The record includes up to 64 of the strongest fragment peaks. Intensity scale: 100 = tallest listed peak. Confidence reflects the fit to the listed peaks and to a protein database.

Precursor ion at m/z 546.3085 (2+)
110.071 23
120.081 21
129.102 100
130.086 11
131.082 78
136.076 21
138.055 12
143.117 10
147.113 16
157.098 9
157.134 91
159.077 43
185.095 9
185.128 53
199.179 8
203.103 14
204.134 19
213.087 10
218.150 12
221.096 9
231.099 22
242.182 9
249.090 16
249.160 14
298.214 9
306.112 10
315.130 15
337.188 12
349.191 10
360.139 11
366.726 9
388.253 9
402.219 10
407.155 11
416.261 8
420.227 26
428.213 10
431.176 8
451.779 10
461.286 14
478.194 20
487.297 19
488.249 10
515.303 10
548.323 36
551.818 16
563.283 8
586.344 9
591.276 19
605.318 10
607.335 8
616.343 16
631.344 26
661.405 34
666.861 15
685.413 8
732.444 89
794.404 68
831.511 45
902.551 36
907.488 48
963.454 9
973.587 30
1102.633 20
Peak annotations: 157.134 a2; 794.404 y7; 185.128 b2; 907.488 y8; 631.344 y6; 136.076 Imm-Y; 478.194 internal YNEA; 204.134 y2; 315.130 internal NEA; 407.155 internal YNE; 428.213 internal NEAL; 298.214 b3; 388.253 y4
ID: ALIYNEALKG (99%)
Modifications: none | Calculated monoisotopic mass: 1090.6023 Da | Matched intensity: 28% | Backbone bonds with an ion: 5 of 9 | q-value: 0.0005 | Source protein: Protein S100-A6 (S100A6, P06703) | Position in protein: 81-90 | Observed mass: 1090.602 Da

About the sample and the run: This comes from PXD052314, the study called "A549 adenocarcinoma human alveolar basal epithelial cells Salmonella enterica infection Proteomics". Species in the dataset: Escherichia coli and Homo sapiens. Sample conditions: strain: A549; material: cells. Sample preparation did not include digestion with a protease. Tandem mass spectra were obtained on Orbitrap Exploris 480 by means of HCD fragmentation.